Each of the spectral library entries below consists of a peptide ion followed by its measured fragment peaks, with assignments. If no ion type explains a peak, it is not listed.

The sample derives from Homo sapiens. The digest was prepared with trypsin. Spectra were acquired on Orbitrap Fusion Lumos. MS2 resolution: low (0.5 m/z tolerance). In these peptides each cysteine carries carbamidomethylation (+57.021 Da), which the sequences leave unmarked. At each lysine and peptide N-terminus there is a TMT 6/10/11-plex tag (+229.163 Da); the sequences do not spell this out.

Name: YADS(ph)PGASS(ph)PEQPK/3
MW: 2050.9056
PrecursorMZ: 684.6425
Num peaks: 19
376.34 5 y1
414.47 29 y5++
473.40 100 y2
486.48 15 b7++
492.39 8 y7-H3PO4++
498.02 13 y6++
541.58 26 y7++
601.51 10 y3
613.67 48 b9++
741.65 32 b12-H3PO4++
781.61 17 y13-H3PO4++ or b12-H2O++
790.66 24 b12++
900.47 5 b6
971.46 44 b7
1040.41 5 b8-H2O
1058.42 5 b8
1059.53 4 b8 isotope
1127.40 12 b9-H3PO4
1128.54 10 b9-H3PO4 isotope
Assignment confidence: strong
Alternative assignments: Y(ph)ADSPGASS(ph)PEQPK - very weak